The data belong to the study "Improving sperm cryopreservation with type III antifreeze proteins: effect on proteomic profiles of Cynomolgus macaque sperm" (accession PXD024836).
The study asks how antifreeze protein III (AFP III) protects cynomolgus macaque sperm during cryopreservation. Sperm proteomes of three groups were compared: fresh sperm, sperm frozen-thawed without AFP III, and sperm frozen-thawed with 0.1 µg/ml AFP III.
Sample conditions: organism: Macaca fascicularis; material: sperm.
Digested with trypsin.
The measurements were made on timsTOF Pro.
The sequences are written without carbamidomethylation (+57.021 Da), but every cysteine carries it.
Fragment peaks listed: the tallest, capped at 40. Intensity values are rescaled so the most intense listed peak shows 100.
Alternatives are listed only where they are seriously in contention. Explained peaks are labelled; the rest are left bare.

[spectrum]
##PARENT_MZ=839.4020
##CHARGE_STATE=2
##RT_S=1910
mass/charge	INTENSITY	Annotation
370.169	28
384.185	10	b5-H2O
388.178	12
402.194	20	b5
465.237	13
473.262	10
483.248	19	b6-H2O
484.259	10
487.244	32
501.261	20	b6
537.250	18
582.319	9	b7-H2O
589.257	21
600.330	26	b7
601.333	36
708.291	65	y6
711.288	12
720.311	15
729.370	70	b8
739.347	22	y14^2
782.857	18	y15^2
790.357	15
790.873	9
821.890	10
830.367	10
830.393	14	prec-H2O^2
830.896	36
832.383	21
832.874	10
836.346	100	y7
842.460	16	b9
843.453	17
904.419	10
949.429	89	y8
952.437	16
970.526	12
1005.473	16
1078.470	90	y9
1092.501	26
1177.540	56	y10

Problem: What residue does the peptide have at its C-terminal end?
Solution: R, that is, arginine.

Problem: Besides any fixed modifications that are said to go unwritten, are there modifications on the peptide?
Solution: No, none.

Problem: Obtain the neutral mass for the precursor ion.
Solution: 1676.789 Da, which is the difference m/z − 1.00728 multiplied by 2.

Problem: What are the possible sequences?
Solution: ISGGSVVELQGDEMTR [0.99]